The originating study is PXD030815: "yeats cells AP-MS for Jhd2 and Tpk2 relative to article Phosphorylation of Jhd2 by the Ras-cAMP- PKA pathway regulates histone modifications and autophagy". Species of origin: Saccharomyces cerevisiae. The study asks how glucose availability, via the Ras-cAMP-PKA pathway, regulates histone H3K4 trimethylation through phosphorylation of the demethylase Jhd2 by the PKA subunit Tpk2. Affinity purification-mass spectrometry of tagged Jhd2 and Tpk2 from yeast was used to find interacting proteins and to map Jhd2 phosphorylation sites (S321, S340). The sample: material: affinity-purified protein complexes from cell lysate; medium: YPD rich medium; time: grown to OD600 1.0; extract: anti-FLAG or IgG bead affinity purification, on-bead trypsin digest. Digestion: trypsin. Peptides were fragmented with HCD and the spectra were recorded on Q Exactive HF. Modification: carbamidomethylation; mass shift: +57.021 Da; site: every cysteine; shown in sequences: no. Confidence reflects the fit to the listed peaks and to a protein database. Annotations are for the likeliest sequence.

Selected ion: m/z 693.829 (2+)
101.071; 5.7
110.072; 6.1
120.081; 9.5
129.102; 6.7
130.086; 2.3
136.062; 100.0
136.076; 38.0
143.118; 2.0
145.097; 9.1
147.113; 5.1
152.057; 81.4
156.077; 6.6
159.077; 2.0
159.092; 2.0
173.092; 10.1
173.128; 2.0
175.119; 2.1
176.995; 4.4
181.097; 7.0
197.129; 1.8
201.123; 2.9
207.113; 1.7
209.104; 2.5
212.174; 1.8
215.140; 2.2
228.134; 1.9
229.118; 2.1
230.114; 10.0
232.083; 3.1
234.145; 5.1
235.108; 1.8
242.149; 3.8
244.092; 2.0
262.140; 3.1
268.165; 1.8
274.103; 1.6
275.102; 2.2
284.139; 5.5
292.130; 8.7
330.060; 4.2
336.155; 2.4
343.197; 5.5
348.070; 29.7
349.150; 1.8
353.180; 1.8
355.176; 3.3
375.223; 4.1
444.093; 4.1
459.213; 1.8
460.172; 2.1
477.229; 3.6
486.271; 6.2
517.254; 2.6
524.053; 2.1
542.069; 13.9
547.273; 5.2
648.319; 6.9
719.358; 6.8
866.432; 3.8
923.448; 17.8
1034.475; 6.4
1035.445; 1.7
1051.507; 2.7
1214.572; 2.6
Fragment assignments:
mz,ion
101.071,imm(Q)
120.081,imm(F)
129.102,y1-H2O
130.086,y1-NH3
136.076,imm(Y)
145.097,a2
147.113,y1
173.092,b2
230.114,internal-ATG
262.140,y2
274.103,internal-TGD
336.155,b3
349.150,internal-YQG
375.223,y3
517.254,y10-H2O++
547.273,y5
648.319,y6
719.358,y7
866.432,y8
923.448,y9
1034.475,y10-NH3
1051.507,y10
1214.572,y11
Best candidate: TAYQGFATGDLDK (0.99)
PTMs: none | Molecular formula: C61H91N15O22 | Calculated mass: 1385.6463 Da | Backbone bonds with an ion: 10 of 12 | Protein: Aspartate aminotransferase, cytoplasmic (AAT2, P23542) | Location: 217-229 | Neutral mass: 1385.643 Da | Termini: one end was not made by the enzyme | Stretches of unproven order: T1-A2, G9-D10